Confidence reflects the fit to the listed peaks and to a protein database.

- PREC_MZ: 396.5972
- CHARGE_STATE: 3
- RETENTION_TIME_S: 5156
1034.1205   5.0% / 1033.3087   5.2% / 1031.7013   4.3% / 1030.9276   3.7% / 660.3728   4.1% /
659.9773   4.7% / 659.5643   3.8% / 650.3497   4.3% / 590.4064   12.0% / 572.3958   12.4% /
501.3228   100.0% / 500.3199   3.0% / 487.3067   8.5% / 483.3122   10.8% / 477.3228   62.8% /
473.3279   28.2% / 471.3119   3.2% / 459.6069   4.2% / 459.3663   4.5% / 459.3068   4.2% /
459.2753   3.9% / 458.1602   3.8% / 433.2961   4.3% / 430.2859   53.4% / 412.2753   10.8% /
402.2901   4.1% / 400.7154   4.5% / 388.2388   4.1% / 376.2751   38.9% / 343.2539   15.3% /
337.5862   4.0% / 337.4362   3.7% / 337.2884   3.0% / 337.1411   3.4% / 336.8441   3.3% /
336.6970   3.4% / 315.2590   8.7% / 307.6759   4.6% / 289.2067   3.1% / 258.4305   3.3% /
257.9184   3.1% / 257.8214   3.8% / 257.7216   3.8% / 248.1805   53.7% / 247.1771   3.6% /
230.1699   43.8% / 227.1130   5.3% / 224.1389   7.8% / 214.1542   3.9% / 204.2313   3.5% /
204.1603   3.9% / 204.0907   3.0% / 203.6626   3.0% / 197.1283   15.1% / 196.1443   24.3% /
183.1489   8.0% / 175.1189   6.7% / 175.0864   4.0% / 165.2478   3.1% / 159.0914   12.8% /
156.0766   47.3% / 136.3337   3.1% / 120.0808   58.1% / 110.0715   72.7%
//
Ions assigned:
| m/z | ion |
|---|---|
| 376.2751 | y1+ +K[+229.1629] |
| 477.3228 | y2+ +T |
| 590.4064 | y3+ +L |
| 343.2539 | b1+ +[+229.1629]-I |
| 430.2859 | b2+ +S |
| 501.3228 | b3+ +A |
| 572.3958 | y3-H2O+ |
| 412.2753 | b2-H2O+ |
| 483.3122 | b3-H2O+ |
| 315.2590 | a1+ |
| 402.2901 | a2+ |
| 473.3279 | a3+ |
| 230.1699 | whole tag |
Putative peptide: [+229.1629]-ISAPLTK[+229.1629] (99%)
Modified residues: a TMT 6/10/11-plex tag on the N-terminus and a TMT 6/10/11-plex tag on K7 | Precursor mass error: +0.6 ppm | Share of listed intensity explained: 46% | Protein match: Flotillin-2 (Flot2, Q60634) | Protein's organism: Mus musculus | Precursor neutral mass: 1186.770 Da | Residues whose order the peaks leave open: none

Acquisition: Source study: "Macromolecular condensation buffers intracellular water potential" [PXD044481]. Biological source: Mus musculus. Conditions of this sample: material: primary lung fibroblasts; tmt channels: control, hypoosmotic, hyperosmotic, low temperature, high temperature (duplicates) mixed in one run. The protease here was trypsin. Which instrument and fragmentation? Q Exactive and HCD.